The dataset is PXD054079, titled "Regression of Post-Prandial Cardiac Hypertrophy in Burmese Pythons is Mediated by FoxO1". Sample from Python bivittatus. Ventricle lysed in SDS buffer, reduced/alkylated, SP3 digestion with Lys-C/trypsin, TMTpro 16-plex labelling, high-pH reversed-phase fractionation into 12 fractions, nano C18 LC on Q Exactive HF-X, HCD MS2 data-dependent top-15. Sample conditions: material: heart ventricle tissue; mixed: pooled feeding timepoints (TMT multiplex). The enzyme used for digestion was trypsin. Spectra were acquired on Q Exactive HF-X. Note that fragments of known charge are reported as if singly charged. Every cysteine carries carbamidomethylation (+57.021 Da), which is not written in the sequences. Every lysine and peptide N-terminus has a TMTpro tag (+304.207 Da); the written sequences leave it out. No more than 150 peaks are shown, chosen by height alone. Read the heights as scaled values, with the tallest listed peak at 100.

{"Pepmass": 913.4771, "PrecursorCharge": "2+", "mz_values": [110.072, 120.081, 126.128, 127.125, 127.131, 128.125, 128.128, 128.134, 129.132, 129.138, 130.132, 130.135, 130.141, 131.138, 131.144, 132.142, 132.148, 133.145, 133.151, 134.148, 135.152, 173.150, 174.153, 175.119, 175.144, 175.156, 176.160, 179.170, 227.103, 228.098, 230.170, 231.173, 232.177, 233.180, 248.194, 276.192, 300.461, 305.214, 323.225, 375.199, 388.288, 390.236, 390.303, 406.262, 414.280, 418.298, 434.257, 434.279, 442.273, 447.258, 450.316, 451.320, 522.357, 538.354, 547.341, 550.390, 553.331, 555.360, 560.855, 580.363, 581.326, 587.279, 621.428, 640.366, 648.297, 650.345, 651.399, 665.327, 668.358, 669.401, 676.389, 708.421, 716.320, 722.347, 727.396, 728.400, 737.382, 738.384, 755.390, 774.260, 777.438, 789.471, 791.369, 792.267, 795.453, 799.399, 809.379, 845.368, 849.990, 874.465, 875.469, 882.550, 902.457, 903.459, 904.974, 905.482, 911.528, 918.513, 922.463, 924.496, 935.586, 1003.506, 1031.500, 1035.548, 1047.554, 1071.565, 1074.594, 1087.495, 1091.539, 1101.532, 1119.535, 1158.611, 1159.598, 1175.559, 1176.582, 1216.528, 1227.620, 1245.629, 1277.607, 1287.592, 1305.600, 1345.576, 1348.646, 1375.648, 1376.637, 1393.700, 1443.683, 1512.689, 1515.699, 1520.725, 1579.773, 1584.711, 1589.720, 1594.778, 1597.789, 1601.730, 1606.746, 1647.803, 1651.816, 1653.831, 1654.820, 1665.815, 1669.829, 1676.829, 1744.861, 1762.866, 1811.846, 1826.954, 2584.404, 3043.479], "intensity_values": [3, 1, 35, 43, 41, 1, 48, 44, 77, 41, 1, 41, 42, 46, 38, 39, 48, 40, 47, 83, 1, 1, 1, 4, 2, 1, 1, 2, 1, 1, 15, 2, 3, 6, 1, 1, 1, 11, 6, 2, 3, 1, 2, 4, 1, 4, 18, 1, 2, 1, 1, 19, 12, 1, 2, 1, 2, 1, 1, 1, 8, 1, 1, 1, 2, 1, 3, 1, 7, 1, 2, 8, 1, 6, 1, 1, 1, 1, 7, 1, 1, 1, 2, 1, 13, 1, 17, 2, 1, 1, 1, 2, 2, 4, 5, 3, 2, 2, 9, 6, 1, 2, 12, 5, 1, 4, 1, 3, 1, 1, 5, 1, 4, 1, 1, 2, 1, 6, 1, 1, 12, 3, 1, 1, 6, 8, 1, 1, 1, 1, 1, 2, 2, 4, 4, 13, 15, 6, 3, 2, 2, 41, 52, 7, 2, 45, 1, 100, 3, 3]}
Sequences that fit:
* EFSSFESGEAK: 0.99
PTMs: only the fixed ones | Chemical formula: C69[13C]14H126N14[15N]4O27 | Error: +0.3 ppm | Share of listed intensity explained: 64% | Bonds covered: 10 of 10 | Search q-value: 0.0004 | Taxon: Python bivittatus | Measured neutral mass: 1824.940 Da
What each peak is:
| m/z | ion |
|---|---|
| 134.148 | tag reporter |
| 129.132 | tag reporter |
| 128.128 | tag reporter |
| 132.148 | tag reporter |
| 133.151 | tag reporter |
| 131.138 | tag reporter |
| 128.134 | tag reporter |
| 127.125 | tag reporter |
| 130.141 | tag reporter |
| 127.131 | tag reporter |
| 129.138 | tag reporter |
| 130.135 | tag reporter |
| 133.145 | tag reporter |
| 132.142 | tag reporter |
| 131.144 | tag reporter |
| 126.128 | tag reporter |
| 451.320 | y1 |
| 434.257 | b1 |
| 795.453 | y5 |
| 1031.500 | b6 |
| 522.357 | y2 |
| 305.214 | intact tag |
| 708.421 | y4 |
| 581.326 | b2 |
| 668.358 | b3 |
| 755.390 | b4 |
| 924.496 | y6 |
| 1245.629 | y9 |
| 1071.565 | y7 |
| 406.262 | a1 |
| 651.399 | y3 |
| 902.457 | b5 |
| 553.331 | a2 |
| 1003.506 | a6 |
| 875.469 | a5 M+1 |
| 120.081 | immonium F |
| 874.465 | a5 |
| 737.382 | b4-H2O |
| 1227.620 | y9-H2O |
| 640.366 | a3 |
| 1175.559 | b8 |
| 727.396 | a4 |
| 777.438 | y5-H2O |
| 128.125 | tag reporter |
| 130.132 | tag reporter |
| 135.152 | tag reporter |
| 650.345 | b3-H2O |